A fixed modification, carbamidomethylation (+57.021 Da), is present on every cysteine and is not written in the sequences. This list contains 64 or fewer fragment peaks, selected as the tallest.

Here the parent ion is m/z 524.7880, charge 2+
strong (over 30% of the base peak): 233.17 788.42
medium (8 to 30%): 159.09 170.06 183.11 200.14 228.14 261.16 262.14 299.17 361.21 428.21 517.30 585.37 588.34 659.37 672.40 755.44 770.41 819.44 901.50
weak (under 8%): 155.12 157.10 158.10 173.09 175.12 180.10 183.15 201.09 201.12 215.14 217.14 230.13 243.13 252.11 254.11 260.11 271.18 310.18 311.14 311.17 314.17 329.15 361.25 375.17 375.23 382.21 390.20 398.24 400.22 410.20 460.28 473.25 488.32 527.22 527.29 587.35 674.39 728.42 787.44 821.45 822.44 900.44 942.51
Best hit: FIEIIEER (low, 60%)
Precursor neutral mass: 1047.561 Da
Peak assignments: y1 = 175.12; a2 = 233.17; b2 = 261.16; b3 = 390.20; y5 = 659.37; y6-H2O = 770.41; y6 = 788.42; y7 = 901.50

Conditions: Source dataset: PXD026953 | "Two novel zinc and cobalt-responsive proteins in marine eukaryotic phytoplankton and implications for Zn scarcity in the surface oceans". Sample details: organism: Thalassiosira pseudonana; strain: CCMP1335; material: whole cells; treatment: cobalt added (no zinc); time: log phase; medium: EDTA-buffered trace metal seawater medium. Digest: trypsin. For these measurements the instrument was Q Exactive.